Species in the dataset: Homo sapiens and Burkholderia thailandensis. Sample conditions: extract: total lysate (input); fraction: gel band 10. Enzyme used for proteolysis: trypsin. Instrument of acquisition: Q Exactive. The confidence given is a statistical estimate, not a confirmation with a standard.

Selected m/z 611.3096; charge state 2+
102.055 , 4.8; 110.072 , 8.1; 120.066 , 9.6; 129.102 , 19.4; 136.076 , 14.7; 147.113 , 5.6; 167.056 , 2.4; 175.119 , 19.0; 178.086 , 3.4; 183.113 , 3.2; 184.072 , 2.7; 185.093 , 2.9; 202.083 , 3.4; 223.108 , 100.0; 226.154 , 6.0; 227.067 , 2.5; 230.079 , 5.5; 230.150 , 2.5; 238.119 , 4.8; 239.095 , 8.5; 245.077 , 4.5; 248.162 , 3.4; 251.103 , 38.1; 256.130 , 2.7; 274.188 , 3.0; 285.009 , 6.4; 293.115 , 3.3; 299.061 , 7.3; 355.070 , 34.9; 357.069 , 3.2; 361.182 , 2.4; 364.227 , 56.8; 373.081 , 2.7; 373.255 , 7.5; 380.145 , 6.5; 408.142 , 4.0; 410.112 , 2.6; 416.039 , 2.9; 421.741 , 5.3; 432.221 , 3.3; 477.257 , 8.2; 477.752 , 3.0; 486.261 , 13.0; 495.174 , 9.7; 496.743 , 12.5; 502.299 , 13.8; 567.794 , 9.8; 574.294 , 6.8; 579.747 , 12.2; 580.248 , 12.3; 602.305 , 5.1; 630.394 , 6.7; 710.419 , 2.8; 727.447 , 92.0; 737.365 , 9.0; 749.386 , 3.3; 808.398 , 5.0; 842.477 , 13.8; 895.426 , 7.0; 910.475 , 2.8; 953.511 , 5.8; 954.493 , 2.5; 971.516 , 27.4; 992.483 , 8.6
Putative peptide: SYEDPKEVVR [0.99]
Modifications: none; Formula: C53H84N14O19; Monoisotopic mass: 1220.6037 Da; Intensity explained: 68%; Bond coverage: 9 of 9; Organism: Burkholderia thailandensis; Order not fixed by the main ion series: none
Ions assigned: {"y1": 175.119, "y2": 274.188, "y3": 373.255, "y4": 502.299, "y5": 630.394, "y6": 727.447, "y6++": 364.227, "y7": 842.477, "y7++": 421.741, "y8": 971.516, "y8++": 486.261, "y9++": 567.794, "b2": 251.103, "b3": 380.145, "b4": 495.174, "y6-NH3": 710.419, "y8-H2O": 953.511, "y8-NH3": 954.493, "y8-H2O++": 477.257, "y8-NH3++": 477.752, "a2": 223.108, "precursor-H2O++": 602.305, "int(PK)": 226.154, "int(ED-H2O)": 227.067, "int(ED)": 245.077, "int(YE)": 293.115, "int(YED)": 408.142, "immonium E": 102.055, "immonium Y": 136.076}